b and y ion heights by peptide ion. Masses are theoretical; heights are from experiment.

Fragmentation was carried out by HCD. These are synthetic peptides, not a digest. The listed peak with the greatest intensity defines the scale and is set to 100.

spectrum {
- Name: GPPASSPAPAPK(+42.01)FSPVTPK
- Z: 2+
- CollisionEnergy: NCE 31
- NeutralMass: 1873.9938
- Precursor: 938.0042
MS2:
147.113	5.0 = y_1+
155.081	31.0 = b_2+
244.166	34.0 = y_2+
252.134	27.0 = b_3+
323.171	22.0 = b_4+
345.213	13.0 = y_3+
410.203	12.0 = b_5+
497.235	22.0 = b_6+
521.800	15.0 = y_9++
541.334	24.0 = y_5+
550.790	1.0 = b_12++
594.288	1.0 = b_7+
605.845	14.0 = y_11++
628.366	15.0 = y_6+
641.364	1.0 = y_12++
665.325	14.0 = b_8+
689.890	7.0 = y_13++
733.406	3.0 = y_14++
775.435	9.0 = y_7+
833.415	8.0 = b_10+
860.967	3.0 = y_17++
909.493	11.0 = y_18++
945.540	1.0 = y_8+
1042.593	51.0 = y_9+
1100.573	3.0 = b_12+
1113.630	5.0 = y_10+
1210.683	76.0 = y_11+
1247.642	2.0 = b_13+
1281.720	13.0 = y_12+
1334.674	5.0 = b_14+
1378.773	100.0 = y_13+
1465.805	21.0 = y_14+
1530.795	1.0 = b_16+
1552.837	18.0 = y_15+
1623.874	5.0 = y_16+
1631.843	1.0 = b_17+
1720.927	19.0 = y_17+
}

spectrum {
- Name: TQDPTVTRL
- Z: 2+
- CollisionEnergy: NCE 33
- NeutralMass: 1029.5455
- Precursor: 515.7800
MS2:
230.114	22.0 = b_2+
343.713	8.0 = y_6++
345.140	12.0 = b_3+
389.251	5.0 = y_3+
488.319	4.0 = y_4+
589.367	7.0 = y_5+
686.420	100.0 = y_6+
801.446	36.0 = y_7+
}

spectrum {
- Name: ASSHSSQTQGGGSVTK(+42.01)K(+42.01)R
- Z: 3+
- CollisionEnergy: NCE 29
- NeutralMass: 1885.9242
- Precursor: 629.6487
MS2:
159.076	2.0 = b_2+
175.119	7.0 = y_1+
308.692	12.0 = y_4++
343.149	4.0 = b_7++
345.224	15.0 = y_2+
358.227	10.0 = y_5++
383.167	4.0 = b_4+
393.672	10.0 = b_8++
401.743	3.0 = y_6++
430.253	3.0 = y_7++
457.702	5.0 = b_9++
458.764	2.0 = y_8++
470.199	7.0 = b_5+
486.212	7.0 = b_10++
487.275	5.0 = y_9++
514.723	3.0 = b_11++
515.330	24.0 = y_3+
543.234	4.0 = b_12++
551.304	3.0 = y_10++
557.231	4.0 = b_6+
586.750	4.0 = b_13++
601.828	1.0 = y_11++
616.378	100.0 = y_4+
685.290	20.0 = b_7+
715.446	29.0 = y_5+
786.338	15.0 = b_8+
802.478	17.0 = y_6+
859.500	19.0 = y_7+
914.396	13.0 = b_9+
916.521	20.0 = y_8+
971.418	6.0 = b_10+
973.543	67.0 = y_9+
1028.439	5.0 = b_11+
1101.601	4.0 = y_10+
1172.493	5.0 = b_13+
1271.561	2.0 = b_14+
}

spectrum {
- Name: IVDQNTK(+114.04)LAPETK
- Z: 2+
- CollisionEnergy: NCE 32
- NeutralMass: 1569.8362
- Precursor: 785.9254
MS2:
147.113	7.0 = y_1+
213.160	18.0 = b_2+
248.160	33.0 = y_2+
328.187	7.0 = b_3+
377.203	4.0 = y_3+
456.245	10.0 = b_4+
474.256	100.0 = y_4+
501.285	2.0 = y_8++
545.293	44.0 = y_5+
558.306	1.0 = y_9++
570.288	4.0 = b_5+
622.336	2.0 = y_10++
658.377	26.0 = y_6+
671.336	5.0 = b_6+
679.849	5.0 = y_11++
729.383	4.0 = y_12++
900.515	15.0 = y_7+
913.474	4.0 = b_7+
1001.563	18.0 = y_8+
1026.558	2.0 = b_8+
1097.595	7.0 = b_9+
1115.605	18.0 = y_9+
1243.664	4.0 = y_10+
1358.691	18.0 = y_11+
}

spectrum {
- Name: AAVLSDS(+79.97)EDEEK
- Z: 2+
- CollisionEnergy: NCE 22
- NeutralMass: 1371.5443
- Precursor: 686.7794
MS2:
143.081	8.0 = b_2+
147.113	11.0 = y_1+
242.150	73.0 = b_3+
276.155	4.0 = y_2+
355.234	23.0 = b_4+
442.266	5.0 = b_5+
557.293	4.0 = b_6+
566.208	31.0 = y_9++
615.742	45.0 = y_10++
651.261	10.0 = y_11++
816.266	7.0 = y_6+
931.293	17.0 = y_7+
1018.325	100.0 = y_8+
1131.409	67.0 = y_9+
1226.446	7.0 = b_11+
1230.477	6.0 = y_10+
}

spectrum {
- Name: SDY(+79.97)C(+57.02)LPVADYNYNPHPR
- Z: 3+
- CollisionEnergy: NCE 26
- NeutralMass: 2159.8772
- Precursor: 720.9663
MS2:
175.119	2.0 = y_1+
203.066	4.0 = b_2+
253.645	4.0 = y_4++
272.172	11.0 = y_2+
446.096	8.0 = b_3+
449.220	1.0 = y_7++
506.283	14.0 = y_4+
530.752	4.0 = y_8++
588.265	1.0 = y_9++
606.127	9.0 = b_4+
620.326	8.0 = y_5+
623.784	8.0 = y_10++
673.318	4.0 = y_11++
719.211	15.0 = b_5+
721.844	100.0 = y_12++
778.386	6.0 = y_13++
783.390	7.0 = y_6+
858.402	4.0 = y_14++
897.433	5.0 = y_7+
915.332	2.0 = b_7+
979.916	2.0 = y_15++
1060.496	4.0 = y_8+
1101.396	2.0 = b_9+
1175.523	2.0 = y_9+
1246.560	5.0 = y_10+
}

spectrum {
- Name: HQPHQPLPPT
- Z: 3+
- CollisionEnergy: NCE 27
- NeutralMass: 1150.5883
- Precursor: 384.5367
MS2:
120.066	4.0 = y_1+
217.118	21.0 = y_2+
250.622	5.0 = b_4++
266.125	16.0 = b_2+
314.171	11.0 = y_3+
314.651	70.0 = b_5++
363.178	47.0 = b_3+
419.720	100.0 = b_7++
468.246	8.0 = b_8++
500.236	17.0 = b_4+
628.295	14.0 = b_5+
838.432	4.0 = b_7+
}